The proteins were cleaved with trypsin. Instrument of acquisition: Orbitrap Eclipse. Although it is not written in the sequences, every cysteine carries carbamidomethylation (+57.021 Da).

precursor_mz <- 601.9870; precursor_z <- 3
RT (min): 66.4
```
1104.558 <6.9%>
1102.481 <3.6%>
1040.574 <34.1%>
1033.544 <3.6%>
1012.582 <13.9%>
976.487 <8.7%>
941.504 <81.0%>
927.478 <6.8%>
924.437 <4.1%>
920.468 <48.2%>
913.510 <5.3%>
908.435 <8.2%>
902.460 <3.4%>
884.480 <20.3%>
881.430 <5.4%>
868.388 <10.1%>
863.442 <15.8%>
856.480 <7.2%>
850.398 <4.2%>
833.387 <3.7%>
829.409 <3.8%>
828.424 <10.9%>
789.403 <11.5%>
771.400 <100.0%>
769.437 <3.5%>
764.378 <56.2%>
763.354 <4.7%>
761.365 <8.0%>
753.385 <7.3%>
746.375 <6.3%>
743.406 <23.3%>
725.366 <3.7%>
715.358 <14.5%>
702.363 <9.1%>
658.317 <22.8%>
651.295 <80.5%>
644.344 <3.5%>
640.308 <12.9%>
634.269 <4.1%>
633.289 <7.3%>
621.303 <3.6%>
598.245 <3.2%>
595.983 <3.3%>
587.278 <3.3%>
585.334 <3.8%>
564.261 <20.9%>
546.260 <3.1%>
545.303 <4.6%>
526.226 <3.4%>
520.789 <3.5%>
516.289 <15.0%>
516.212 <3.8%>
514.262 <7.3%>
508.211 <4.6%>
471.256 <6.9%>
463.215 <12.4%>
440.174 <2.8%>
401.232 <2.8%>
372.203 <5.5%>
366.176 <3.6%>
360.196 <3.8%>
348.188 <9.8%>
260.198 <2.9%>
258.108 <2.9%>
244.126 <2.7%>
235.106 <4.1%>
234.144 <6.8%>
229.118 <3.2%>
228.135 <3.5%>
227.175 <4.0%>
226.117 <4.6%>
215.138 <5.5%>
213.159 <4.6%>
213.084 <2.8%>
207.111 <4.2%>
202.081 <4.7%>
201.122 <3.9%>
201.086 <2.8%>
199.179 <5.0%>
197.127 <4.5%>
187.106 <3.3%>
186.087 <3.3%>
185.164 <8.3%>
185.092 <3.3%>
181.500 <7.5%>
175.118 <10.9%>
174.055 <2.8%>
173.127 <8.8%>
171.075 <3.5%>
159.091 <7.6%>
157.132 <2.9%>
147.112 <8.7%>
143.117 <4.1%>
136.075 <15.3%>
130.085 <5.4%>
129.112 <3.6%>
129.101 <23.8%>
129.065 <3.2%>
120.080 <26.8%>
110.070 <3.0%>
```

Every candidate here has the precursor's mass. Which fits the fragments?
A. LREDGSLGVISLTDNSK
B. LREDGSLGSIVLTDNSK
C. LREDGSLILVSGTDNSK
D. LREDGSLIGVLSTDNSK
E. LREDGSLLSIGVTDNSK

D, which is LREDGSLIGVLSTDNSK.

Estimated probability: 0.99
Peak assignments: 129.101 y1-18; 129.112 imm R; 130.085 y1-17; 147.112 y1; 173.127 SL-28 internal; 185.164 VL-28 internal; 199.179 LI-28 internal; 201.122 SL internal; 202.081 NS internal; 213.159 VL internal; 227.175 LI internal; 234.144 y2; 348.188 y3; 463.215 y4; 471.256 b9^2+; 514.262 b4; 520.789 b10^2+; 564.261 y5; 595.983 p-18^3+; 633.289 y6-18; 634.269 y6-17; 640.308 b6-18; 651.295 y6; 658.317 b6; 743.406 a7; 753.385 b7-18; 764.378 y7; 771.400 b7; 863.442 y8; 884.480 b8; 902.460 y9-18; 913.510 a9; 920.468 y9; 941.504 b9; 1012.582 a10; 1033.544 y10; 1040.574 b10